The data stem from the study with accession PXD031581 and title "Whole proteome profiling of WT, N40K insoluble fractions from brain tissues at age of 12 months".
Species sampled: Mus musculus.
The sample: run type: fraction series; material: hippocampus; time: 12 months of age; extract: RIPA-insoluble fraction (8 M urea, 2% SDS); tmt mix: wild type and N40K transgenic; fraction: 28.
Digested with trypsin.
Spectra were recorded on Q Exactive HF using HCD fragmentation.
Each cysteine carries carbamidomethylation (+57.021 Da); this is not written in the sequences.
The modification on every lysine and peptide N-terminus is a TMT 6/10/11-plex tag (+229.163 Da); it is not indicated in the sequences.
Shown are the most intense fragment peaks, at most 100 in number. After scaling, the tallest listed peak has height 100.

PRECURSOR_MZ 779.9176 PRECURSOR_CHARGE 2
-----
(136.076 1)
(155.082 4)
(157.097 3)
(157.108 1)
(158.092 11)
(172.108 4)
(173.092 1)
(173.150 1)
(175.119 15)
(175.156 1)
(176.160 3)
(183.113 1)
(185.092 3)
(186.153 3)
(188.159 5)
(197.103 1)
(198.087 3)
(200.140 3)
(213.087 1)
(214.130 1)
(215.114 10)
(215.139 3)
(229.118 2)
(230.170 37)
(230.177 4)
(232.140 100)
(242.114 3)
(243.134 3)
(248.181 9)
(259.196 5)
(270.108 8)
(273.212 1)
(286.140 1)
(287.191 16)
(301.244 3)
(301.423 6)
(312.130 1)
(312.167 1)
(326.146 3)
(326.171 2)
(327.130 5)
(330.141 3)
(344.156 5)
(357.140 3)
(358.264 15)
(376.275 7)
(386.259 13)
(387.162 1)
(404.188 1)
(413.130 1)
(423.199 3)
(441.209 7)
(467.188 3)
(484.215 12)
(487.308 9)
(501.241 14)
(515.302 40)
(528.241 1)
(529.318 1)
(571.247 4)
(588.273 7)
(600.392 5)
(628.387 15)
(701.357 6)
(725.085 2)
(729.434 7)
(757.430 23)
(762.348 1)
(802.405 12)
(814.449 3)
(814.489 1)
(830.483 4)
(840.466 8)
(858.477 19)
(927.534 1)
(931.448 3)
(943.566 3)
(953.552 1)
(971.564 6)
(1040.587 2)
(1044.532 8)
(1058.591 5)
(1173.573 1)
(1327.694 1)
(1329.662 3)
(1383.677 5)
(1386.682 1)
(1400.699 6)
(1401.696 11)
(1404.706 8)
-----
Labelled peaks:
* 175.12 = y1
* 232.14 = y2
* 404.19 = y4
* 501.24 = y5
* 588.27 = y6
* 701.36 = y7
* 802.41 = y8
* 931.45 = y9
* 1044.53 = y10
* 1173.57 = y11
* 287.19 = b1
* 386.26 = b2
* 515.30 = b3
* 628.39 = b4
* 757.43 = b5
* 858.48 = b6
* 971.56 = b7
* 1058.59 = b8
* 1327.69 = b11
* 157.11 = y1-18
* 158.09 = y1-17
* 214.13 = y2-18
* 215.11 = y2-17
* 330.14 = y3-17
* 387.16 = y4-17
* 484.22 = y5-17
* 571.25 = y6-17
* 840.47 = b6-18
* 953.55 = b7-18
* 1040.59 = b8-18
* 259.20 = a1
* 358.26 = a2
* 487.31 = a3
* 600.39 = a4
* 729.43 = a5
* 830.48 = a6
* 943.57 = a7
* 155.08 = internal PG
* 157.10 = internal SP-28
* 185.09 = internal SP
* 215.14 = internal TI
* 229.12 = internal VE
* 242.11 = internal SPG
* 243.13 = internal EI
* 270.11 = internal PGD
* 327.13 = internal PGDG
* 357.14 = internal SPGD
* 230.17 = whole tag
Best hit: GVEIETISPGDGR (0.99)
PTMs: only the fixed ones | Formula: C63[13C]4H112N17[15N]O24 | Calculated monoisotopic mass: 1557.8201 Da | Mass error: +0.3 ppm | Explained intensity: 78% | Bonds covered: 11 of 12 | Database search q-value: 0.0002 | From protein: Peptidyl-prolyl cis-trans isomerase FKBP1B (Fkbp1b, Q9Z2I2) | Residues: 2-14 | Neutral mass: 1557.821 Da | Order taken from the database: G10-D11